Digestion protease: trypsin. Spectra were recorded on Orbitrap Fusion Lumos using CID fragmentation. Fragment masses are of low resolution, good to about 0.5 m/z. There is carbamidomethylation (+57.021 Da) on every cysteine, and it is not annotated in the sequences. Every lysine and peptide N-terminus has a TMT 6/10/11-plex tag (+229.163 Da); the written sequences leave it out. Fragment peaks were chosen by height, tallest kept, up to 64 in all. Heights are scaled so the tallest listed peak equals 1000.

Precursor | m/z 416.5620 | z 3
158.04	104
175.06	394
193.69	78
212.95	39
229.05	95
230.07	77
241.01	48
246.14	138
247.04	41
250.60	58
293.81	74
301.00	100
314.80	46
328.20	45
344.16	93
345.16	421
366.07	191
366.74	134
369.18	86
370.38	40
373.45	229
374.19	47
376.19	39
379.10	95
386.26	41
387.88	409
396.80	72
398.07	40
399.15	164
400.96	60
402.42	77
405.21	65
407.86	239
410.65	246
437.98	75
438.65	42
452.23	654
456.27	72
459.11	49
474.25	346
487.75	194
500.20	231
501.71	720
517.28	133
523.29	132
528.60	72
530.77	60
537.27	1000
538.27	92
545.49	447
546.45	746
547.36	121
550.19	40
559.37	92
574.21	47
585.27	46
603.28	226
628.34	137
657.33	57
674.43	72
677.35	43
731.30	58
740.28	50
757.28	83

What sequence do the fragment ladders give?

The precursor has m/z 416.5620 and charge 3+, which gives a neutral mass of 1246.664 Da.

Take water plus a proton (19.018) as the start and read the y series from the C-terminus:
y1 175.06: +156.04 = R
y2 246.14: +71.08 = A
y3 345.16: +99.02 = V
y4 474.25: +129.09 = E
y5 603.28: +129.03 = E
y6 731.30: +128.02 = Q
Delta mass, final y ion to intact peptide (MH+): 516.37 = a gap that could be M + R, or T + W, after taking off the terminal +229.16

b series read N-terminus first; origin at a proton (1.007):
b1 386.26: +385.25 = R with the terminal +229.16
b2 517.28: +131.02 = M

The matched sequence, RMQEEVAR, has a theoretical mass of 1246.665 Da.

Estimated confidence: very strong
Annotation:
175.06: y1
246.14: y2
345.16: y3
474.25: y4
603.28: y5
731.30: y6
366.07: y6^2
386.26: b1
517.28: b2
387.88: b4^2
452.23: b5^2
501.71: b6^2
537.27: b7^2
158.04: y1-NH3
328.20: y3-NH3
456.27: y4-H2O
585.27: y5-H2O
500.20: b2-NH3
628.34: b3-NH3
410.65: precursor-H2O^3